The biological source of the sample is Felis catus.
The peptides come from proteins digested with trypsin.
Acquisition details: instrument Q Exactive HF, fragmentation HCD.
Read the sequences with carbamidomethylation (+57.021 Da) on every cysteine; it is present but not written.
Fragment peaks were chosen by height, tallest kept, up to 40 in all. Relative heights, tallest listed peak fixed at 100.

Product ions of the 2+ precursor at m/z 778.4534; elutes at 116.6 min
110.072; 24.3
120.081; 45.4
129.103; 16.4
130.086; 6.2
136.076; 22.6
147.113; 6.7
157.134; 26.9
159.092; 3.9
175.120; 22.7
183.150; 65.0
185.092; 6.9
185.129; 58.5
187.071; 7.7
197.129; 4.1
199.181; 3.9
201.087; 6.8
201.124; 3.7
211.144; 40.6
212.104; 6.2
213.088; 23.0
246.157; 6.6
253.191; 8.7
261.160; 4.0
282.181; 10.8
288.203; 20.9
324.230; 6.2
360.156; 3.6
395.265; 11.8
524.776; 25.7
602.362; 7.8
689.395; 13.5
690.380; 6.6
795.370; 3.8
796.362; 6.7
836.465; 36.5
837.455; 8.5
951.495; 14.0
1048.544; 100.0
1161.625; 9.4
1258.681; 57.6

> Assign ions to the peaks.
120.081 -> immonium F, 157.134 -> a2, 175.120 -> y1, 183.150 -> internal-LP-CO, 185.092 -> internal-PN(deam)-CO, 185.129 -> b2, 201.124 -> internal-SL, 211.144 -> internal-LP, 213.088 -> internal-PN(deam), 282.181 -> internal-ALP, 288.203 -> y2, 324.230 -> internal-LPL, 360.156 -> internal-PN(deam)F, 395.265 -> b4, 524.776 -> y9²⁺, 602.362 -> y5, 689.395 -> y6, 836.465 -> y7, 951.495 -> y8, 1048.544 -> y9, 1161.625 -> y10, 1258.681 -> y11

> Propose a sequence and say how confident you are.
  IALPLPN(deam)FSSLNLR - 99%

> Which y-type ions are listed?
y1, y2, y5, y6, y7, y8, y9, y10 and y11.

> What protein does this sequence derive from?
Vimentin (VIM, A0ABI7YXG4), residues 411 to 424.

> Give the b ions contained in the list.
b2 and b4.